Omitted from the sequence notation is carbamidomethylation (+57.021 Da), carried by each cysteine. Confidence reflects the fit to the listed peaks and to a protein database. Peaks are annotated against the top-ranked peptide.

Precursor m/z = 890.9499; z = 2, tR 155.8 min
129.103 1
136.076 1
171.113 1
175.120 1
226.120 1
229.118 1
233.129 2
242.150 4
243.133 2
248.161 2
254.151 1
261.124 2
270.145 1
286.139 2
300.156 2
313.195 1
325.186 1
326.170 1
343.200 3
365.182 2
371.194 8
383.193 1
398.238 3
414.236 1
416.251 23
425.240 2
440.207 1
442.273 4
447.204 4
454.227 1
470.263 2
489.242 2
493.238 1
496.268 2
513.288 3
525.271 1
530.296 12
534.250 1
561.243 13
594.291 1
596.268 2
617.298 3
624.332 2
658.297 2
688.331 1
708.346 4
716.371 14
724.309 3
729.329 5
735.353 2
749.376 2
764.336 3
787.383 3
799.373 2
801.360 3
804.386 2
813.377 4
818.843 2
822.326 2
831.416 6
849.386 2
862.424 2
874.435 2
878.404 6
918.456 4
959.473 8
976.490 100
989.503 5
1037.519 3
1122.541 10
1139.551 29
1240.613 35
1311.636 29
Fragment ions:
ion	m/z
y(8)	976.490
y(10)	1240.613
y(11)	1311.636
y(9)	1139.551
y(4)	416.251
y(6)	716.371
internal PYWN	561.243
y(5)	530.296
y(9)-NH3	1122.541
y(8)-NH3	959.473
b(4)	371.194
b(3)	242.150
internal PYW	447.204
a(4)	343.200
y(4)-H2O	398.238
b(7)-H2O	624.332
internal YP	261.124
internal GLE	300.156
b(5)	470.263
internal LE	243.133
internal PYWNP	658.297
internal YP-CO	233.129
y(2)	248.161
internal PAT	270.145
y(1)-H2O	129.103
internal EV	229.118
internal GL	171.113
imm Y	136.076
Peptide call: AGLEVATYPYWNPATK
Assignment confidence: very strong
Other candidates: none close
Mods: none
Calculated monoisotopic mass: 1779.8832 Da
Explained intensity: 75%
Precursor neutral mass: 1779.885 Da
Order not shown by the fragments: A1-L3, P9-Y10, P13-A14, T15-K16

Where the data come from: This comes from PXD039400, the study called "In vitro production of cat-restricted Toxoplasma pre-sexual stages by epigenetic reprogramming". The study covers Homo sapiens and Toxoplasma gondii RH. Recorded for this sample: strain: RH AP2XII-1 mAID / AP2XI-2 mAID; material: infected human foreskin fibroblast cells; genotype: AP2XII-1 and AP2XI-2 conditional double knockdown (auxin-inducible degron); treatment: indole-3-acetic acid (AP2 depletion); time: 48 h; medium: DMEM with 10% fetal bovine serum. The proteins had been digested by trypsin. Instrument | Q Exactive HF.